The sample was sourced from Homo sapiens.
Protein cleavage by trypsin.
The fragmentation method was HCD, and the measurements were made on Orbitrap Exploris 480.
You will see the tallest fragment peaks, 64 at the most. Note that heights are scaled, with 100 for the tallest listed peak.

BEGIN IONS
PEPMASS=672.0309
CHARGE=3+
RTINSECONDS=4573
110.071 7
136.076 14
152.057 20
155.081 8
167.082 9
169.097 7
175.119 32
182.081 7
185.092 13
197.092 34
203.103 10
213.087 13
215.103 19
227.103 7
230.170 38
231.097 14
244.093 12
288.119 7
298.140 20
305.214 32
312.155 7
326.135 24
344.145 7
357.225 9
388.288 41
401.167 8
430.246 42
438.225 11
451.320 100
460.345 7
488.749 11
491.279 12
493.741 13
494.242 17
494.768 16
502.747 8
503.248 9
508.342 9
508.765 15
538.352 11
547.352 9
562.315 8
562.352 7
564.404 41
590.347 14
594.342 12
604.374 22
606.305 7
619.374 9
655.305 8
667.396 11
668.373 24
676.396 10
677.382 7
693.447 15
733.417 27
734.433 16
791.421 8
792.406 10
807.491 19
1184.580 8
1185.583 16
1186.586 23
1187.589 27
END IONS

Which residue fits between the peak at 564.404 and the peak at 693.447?
The distance between the peaks is 129.043, which fits the residue mass of glutamate (E), 129.043.

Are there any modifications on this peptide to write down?
Reportable modification: yes; acetylation on the N-terminus, a TMTpro tag on K7 and a TMTpro tag on K13.

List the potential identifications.
(ac)-ATEGGGK(tmtpro)EMNEIK(tmtpro) (prob. 99%)

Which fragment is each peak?
b2-H2O at 197.092; b2 at 215.103; internal EGG at 244.093; internal TEG at 288.119; intact tag at 305.214; b3-H2O at 326.135; b3 at 344.145; b4 at 401.167; y1 at 451.320; internal GGK(tmtpro) at 547.352; y2 at 564.404; internal GGGK(tmtpro) at 604.374; internal GK(tmtpro)E at 619.374; internal GGK(tmtpro)E at 676.396; y3 at 693.447; y4 at 807.491

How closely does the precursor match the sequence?
The error is +0.5 ppm relative to the theoretical m/z of 672.0305.

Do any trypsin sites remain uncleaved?
The chain stayed uncut after K7, which makes 1.